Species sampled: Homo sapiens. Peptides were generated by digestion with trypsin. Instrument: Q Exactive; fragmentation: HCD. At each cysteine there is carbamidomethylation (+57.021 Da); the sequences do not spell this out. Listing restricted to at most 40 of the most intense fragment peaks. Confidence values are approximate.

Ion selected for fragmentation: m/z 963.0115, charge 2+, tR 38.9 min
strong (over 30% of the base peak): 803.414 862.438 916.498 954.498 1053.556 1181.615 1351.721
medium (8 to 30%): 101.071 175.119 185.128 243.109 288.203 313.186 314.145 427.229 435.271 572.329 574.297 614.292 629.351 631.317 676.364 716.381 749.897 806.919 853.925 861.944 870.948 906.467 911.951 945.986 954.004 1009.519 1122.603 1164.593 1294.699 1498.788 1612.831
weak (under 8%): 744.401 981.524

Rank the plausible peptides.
{"IAQNFGLQHLSSGHFLR": "99%"}

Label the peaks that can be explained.
imm Q = 101.071; y1 = 175.119; b2 = 185.128; internal QN = 243.109; y2 = 288.203; b3 = 313.186; internal AQN = 314.145; b4 = 427.229; y3 = 435.271; y4 = 572.329; b5 = 574.297; b6-17 = 614.292; y5 = 629.351; b6 = 631.317; y12^2+ = 676.364; y6 = 716.381; b7 = 744.401; y13^2+ = 749.897; y7 = 803.414; y14^2+ = 806.919; y15-18^2+ = 861.944; y15-17^2+ = 862.438; y15^2+ = 870.948; y16^2+ = 906.467; y8 = 916.498; precursor-18^2+ = 954.004; precursor-17^2+ = 954.498; a9 = 981.524; b9 = 1009.519; y9 = 1053.556; b10 = 1122.603; y10-17 = 1164.593; y10 = 1181.615; y11 = 1294.699; y12 = 1351.721; y13 = 1498.788; y14 = 1612.831